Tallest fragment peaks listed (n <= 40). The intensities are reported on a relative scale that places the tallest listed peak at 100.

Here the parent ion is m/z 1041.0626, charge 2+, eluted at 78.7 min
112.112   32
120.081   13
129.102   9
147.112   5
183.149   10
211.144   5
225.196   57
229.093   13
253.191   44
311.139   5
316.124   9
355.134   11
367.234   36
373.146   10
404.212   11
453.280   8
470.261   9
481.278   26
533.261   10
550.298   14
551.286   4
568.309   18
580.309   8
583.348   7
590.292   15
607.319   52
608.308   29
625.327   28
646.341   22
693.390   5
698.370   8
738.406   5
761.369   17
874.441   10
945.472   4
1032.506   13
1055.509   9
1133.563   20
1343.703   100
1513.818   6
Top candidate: (+26.02)-ILNNSGLPITSAIDLEDAAK
Posterior probability: 90%
Other candidates: none
Share of listed intensity explained: 90%
Observed mass: 2080.111 Da
Stretches of unproven order: I1-L2, P8-I9, D17-A19
Fragment ions: a_1 112.11 | y_1-H2O 129.10 | y_1 147.11 | LP-CO internal 183.15 | LP internal 211.14 | a_2 225.20 | NN internal 229.09 | b_2 253.19 | NNS internal 316.12 | b_3 367.23 | NNSG internal 373.15 | y_4 404.21 | a_4 453.28 | PITSA internal 470.26 | b_4 481.28 | y_5 533.26 | b_5-H2O 550.30 | b_5-NH3 551.29 | b_5 568.31 | PITSAI internal 583.35 | b_6-H2O 607.32 | b_6-NH3 608.31 | b_6 625.33 | y_6 646.34 | b_7 738.41 | y_7 761.37 | y_8 874.44 | y_9 945.47 | y_10 1032.51 | y_11 1133.56 | y_13 1343.70 | y_15 1513.82

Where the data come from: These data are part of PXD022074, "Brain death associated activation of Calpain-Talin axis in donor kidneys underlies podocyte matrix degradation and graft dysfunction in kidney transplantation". Sample from Homo sapiens. The sample: run type: fraction series; material: kidney cortex biopsy, pooled; fraction: gel slice 15. The proteins were cleaved with trypsin. Source instrument: Q Exactive HF.